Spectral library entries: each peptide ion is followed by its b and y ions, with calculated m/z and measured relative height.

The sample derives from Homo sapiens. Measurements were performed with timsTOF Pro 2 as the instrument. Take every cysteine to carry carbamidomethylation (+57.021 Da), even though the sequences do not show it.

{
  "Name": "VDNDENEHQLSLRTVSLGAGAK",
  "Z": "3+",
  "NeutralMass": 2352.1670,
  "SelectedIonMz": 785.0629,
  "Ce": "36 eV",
  "data": [[275.171, 23, "y3"], [329.146, 25, "b3"], [346.208, 22, "y4"], [403.230, 16, "y5"], [444.173, 8, "b4"], [516.314, 19, "y6"], [536.827, 14, "y11++"], [573.215, 52, "b5"], [580.343, 28, "y12++"], [603.346, 26, "y7"], [636.885, 31, "y13++"], [687.258, 36, "b6"], [700.915, 100, "y14++"], [702.414, 21, "y8"], [769.444, 27, "y15++"], [803.462, 16, "y9"], [816.301, 16, "b7"], [833.965, 22, "y16++"], [875.921, 23, "b15++"], [890.987, 23, "y17++"], [919.437, 22, "b16++"], [953.360, 5, "b8"], [955.508, 45, "y18++"], [959.563, 5, "y10"], [1004.490, 20, "b18++"], [1013.022, 23, "y19++"], [1040.009, 16, "b19++"], [1068.519, 6, "b20++"], [1070.043, 14, "y20++"], [1081.418, 16, "b9"], [1104.038, 18, "b21++"], [1127.557, 31, "y21++"], [1194.502, 4, "b10"], [1272.763, 15, "y13"], [1281.534, 18, "b11"], [1400.822, 14, "y14"]]
}

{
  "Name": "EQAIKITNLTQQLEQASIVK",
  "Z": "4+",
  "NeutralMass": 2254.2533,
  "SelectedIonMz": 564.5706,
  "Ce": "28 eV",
  "data": [[329.146, 94, "b3"], [444.263, 57, "y8++"], [620.848, 100, "b11++"], [645.393, 65, "y6"], [683.409, 7, "b6"], [774.436, 77, "y7"], [887.520, 32, "y8"], [898.499, 75, "b8"], [907.523, 87, "y16++"], [1143.637, 47, "y10"]]
}

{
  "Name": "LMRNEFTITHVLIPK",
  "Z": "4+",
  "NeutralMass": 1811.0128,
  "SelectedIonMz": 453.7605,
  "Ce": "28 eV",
  "data": [[244.166, 100, "y2"], [353.734, 93, "y6++"], [401.233, 32, "b3"], [404.258, 47, "y7++"], [470.334, 41, "y4"], [511.324, 28, "y9++"], [515.276, 22, "b4"], [569.402, 40, "y5"], [622.316, 100, "b10++"], [644.318, 27, "b5"], [671.850, 29, "b11++"], [706.461, 34, "y6"], [791.387, 23, "b6"], [807.509, 27, "y7"], [892.435, 36, "b7"], [1106.566, 4, "b9"], [1243.625, 35, "b10"]]
}

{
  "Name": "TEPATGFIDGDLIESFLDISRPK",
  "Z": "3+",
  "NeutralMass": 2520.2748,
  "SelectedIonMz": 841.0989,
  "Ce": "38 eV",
  "data": [[231.098, 14, "b2"], [244.166, 9, "y2"], [300.695, 7, "y5++"], [328.150, 6, "b3"], [358.208, 3, "y6++"], [399.187, 11, "b4"], [400.267, 6, "y3"], [414.751, 8, "y7++"], [487.299, 12, "y4"], [488.285, 4, "y8++"], [500.235, 3, "b5"], [531.801, 9, "y9++"], [557.257, 8, "b6"], [596.322, 9, "y10++"], [600.383, 10, "y5"], [652.864, 5, "y11++"], [704.325, 11, "b7"], [709.406, 3, "y12++"], [715.410, 22, "y6"], [766.920, 4, "y13++"], [795.430, 22, "y14++"], [817.409, 6, "b8"], [828.494, 19, "y7"], [852.944, 23, "y15++"], [909.486, 11, "y16++"], [932.436, 4, "b9"], [975.562, 4, "y8"], [983.020, 15, "y17++"], [989.457, 3, "b10"], [1011.531, 41, "y18++"], [1062.055, 53, "y19++"], [1062.594, 16, "y9"], [1097.573, 18, "y20++"], [1104.484, 2, "b11"], [1139.566, 5, "b21++"], [1146.099, 100, "y21++"], [1191.637, 12, "y10"], [1210.621, 4, "y22++"], [1217.568, 2, "b12"], [1304.721, 7, "y11"], [1330.652, 3, "b13"], [1417.805, 4, "y12"], [1459.695, 3, "b14"], [1546.727, 1, "b15"], [1589.853, 3, "y14"], [1693.796, 2, "b16"]]
}

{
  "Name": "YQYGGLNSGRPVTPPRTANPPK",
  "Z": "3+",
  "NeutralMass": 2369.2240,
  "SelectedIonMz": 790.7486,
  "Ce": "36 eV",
  "data": [[244.166, 77, "y2"], [292.129, 97, "b2"], [341.218, 100, "y3"], [682.320, 58, "b6"], [783.447, 46, "y7"], [787.942, 64, "y15++"], [844.963, 45, "y16++"], [901.505, 48, "y17++"], [930.016, 58, "y18++"], [958.527, 53, "y19++"], [1015.514, 51, "b19++"], [1040.058, 69, "y20++"], [1104.088, 47, "y21++"]]
}